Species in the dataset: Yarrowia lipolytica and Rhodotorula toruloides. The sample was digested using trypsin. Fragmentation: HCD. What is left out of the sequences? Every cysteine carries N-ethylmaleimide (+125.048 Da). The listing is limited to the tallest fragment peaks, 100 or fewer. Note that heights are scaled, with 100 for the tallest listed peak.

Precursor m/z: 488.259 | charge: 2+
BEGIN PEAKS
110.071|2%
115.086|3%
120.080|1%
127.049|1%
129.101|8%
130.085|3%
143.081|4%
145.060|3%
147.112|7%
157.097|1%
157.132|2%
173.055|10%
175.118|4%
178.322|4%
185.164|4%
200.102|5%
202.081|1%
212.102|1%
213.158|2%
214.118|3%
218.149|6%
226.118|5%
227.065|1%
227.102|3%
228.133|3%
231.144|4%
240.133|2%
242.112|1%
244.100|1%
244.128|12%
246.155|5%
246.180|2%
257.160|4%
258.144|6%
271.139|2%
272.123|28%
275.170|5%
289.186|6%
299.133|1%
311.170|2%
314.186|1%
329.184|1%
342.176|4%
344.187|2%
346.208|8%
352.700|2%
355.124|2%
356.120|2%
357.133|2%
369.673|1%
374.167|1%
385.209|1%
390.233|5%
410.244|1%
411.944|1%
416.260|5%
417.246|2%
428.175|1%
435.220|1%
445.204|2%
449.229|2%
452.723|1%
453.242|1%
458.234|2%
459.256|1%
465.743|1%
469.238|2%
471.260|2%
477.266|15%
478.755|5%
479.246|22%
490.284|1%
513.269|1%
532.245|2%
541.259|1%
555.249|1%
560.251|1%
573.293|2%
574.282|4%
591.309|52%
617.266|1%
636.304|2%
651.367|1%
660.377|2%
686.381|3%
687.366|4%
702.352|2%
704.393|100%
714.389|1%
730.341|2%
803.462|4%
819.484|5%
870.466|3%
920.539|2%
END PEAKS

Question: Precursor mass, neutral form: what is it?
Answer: The expression (m/z − 1.00728) × 2 evaluates to 974.503 Da.

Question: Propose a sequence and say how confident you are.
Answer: DGVLNSTAAK (0.99)

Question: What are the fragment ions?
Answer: 115.086 [internal AA-CO] | 129.101 [y1-H2O] | 130.085 [y1-NH3] | 143.081 [internal AA] | 145.060 [a2] | 147.112 [y1] | 157.097 [internal GV] | 173.055 [b2] | 185.164 [internal VL-CO] | 202.081 [internal NS] | 213.158 [internal VL] | 218.149 [y2] | 228.133 [internal LN] | 244.128 [a3] | 272.123 [b3] | 289.186 [y3] | 344.187 [y7-NH3²⁺] | 352.700 [y7²⁺] | 374.167 [internal NSTA] | 385.209 [b4] | 390.233 [y4] | 459.256 [y5-H2O] | 477.266 [y5] | 479.246 [p-H2O²⁺] | 573.293 [y6-H2O] | 574.282 [y6-NH3] | 591.309 [y6] | 686.381 [y7-H2O] | 687.366 [y7-NH3] | 704.393 [y7] | 803.462 [y8]